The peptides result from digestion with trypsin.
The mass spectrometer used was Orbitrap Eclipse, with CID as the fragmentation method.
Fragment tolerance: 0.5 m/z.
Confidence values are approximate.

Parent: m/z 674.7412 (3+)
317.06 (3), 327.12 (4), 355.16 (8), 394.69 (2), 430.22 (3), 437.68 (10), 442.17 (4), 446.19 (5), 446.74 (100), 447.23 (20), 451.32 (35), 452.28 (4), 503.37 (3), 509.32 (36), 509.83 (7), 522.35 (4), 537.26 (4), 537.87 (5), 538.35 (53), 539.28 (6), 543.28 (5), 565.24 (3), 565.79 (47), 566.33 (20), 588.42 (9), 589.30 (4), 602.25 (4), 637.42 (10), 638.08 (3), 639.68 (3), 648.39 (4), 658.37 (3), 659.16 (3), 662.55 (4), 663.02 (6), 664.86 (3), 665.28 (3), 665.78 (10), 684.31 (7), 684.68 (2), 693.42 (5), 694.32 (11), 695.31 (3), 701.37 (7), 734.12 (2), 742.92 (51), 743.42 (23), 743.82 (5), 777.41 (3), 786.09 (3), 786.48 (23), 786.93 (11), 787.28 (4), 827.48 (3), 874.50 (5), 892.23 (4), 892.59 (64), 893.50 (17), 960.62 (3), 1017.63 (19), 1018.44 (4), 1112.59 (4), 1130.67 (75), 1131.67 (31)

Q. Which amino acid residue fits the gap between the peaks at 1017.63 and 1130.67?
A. Gap of 113.04 observed, consistent with residue mass 113.08 for leucine or isoleucine (L/I).

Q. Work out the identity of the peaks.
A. y(1) at 451.32; y(2) at 538.35; y(3) at 637.42; y(4) at 694.32; y(6) at 892.59; y(6)(2+) at 446.74; y(7)(2+) at 503.37; b(3) at 588.42; b(7) at 960.62; b(8) at 1017.63; b(8)(2+) at 509.32; b(9) at 1130.67; b(9)(2+) at 565.79; b(11)(2+) at 664.86; b(12)(2+) at 693.42; b(13)(2+) at 742.92; b(14)(2+) at 786.48; y(6)-18 at 874.50; y(1)+i at 452.28; y(2)+i at 539.28; y(4)+i at 695.31; y(6)+i at 893.50; b(8)+i at 1018.44; b(9)+i at 1131.67

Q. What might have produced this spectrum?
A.
- [TMTpro]-ALVLSGDGLPTGVSK[TMTpro]: very strong

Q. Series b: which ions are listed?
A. b3, b7, b8, b9, b11, b12, b13 and b14.

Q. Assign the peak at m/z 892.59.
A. For m/z 892.59, the assignment is y(6): the last 6 residues (PTGVSK), charge 1+.

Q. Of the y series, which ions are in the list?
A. y1, y2, y3, y4, y6 and y7.

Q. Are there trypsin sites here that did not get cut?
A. It has none.